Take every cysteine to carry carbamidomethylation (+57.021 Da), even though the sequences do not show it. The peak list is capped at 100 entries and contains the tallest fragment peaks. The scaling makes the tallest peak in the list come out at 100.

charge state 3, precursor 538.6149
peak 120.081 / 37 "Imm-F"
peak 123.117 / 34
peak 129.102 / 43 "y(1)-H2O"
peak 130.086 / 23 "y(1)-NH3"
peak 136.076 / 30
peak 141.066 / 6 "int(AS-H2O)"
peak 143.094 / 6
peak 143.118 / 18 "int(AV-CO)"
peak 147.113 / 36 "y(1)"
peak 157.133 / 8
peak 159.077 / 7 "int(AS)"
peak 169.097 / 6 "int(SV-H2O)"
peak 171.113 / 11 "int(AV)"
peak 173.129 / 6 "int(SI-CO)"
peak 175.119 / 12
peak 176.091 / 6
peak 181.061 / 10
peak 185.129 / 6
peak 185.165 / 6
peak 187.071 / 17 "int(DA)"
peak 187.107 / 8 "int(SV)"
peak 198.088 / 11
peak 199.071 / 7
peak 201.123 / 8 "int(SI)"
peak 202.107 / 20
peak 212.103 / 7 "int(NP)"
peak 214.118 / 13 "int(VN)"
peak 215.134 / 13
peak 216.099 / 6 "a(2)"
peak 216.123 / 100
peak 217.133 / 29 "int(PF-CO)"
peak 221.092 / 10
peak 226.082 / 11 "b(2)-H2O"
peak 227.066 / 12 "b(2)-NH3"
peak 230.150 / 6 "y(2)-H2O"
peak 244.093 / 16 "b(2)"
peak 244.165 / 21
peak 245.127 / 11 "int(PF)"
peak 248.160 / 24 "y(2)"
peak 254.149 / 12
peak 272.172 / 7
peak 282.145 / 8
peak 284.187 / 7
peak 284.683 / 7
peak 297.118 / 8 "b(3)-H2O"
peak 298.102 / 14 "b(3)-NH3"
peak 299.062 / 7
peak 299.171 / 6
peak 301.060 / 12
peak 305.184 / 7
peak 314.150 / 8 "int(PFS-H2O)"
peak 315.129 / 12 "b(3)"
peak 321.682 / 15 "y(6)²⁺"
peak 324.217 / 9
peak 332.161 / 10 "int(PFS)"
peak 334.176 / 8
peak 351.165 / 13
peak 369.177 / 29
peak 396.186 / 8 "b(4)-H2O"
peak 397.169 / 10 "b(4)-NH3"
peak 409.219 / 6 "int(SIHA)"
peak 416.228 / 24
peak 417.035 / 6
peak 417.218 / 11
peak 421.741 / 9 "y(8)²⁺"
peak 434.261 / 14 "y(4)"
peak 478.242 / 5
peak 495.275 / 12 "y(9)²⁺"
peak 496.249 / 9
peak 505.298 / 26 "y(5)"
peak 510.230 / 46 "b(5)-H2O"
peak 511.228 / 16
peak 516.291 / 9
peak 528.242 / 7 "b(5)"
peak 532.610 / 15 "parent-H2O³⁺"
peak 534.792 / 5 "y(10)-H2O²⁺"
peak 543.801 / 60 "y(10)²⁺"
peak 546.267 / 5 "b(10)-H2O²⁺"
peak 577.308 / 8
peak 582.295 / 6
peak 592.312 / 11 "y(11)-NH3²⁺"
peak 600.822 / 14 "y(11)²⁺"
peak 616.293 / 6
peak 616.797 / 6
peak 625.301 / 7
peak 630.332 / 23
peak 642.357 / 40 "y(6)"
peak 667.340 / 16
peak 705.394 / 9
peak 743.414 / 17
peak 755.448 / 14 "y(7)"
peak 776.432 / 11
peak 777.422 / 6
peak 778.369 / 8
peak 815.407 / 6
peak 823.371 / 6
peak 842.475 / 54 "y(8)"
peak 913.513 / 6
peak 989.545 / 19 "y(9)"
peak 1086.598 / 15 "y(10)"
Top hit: QDAVNPFSIHASVTK
Confidence: confident
Next best: n/a
Modifications: none
Backbone bonds with an ion: 12 of 14
Protein match: Alternative oxidase isoform A (Esi_0071_0022, D7G615)
Protein positions: 353-367
Organism: Ectocarpus siliculosus

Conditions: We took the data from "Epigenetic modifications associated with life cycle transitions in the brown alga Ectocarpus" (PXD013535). The sample originates from Ectocarpus siliculosus. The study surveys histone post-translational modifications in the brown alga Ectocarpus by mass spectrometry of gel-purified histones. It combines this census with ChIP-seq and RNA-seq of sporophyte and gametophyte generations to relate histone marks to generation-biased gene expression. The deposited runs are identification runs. Proteins were cut into peptides with trypsin. Acquired on Q Exactive HF-X with HCD.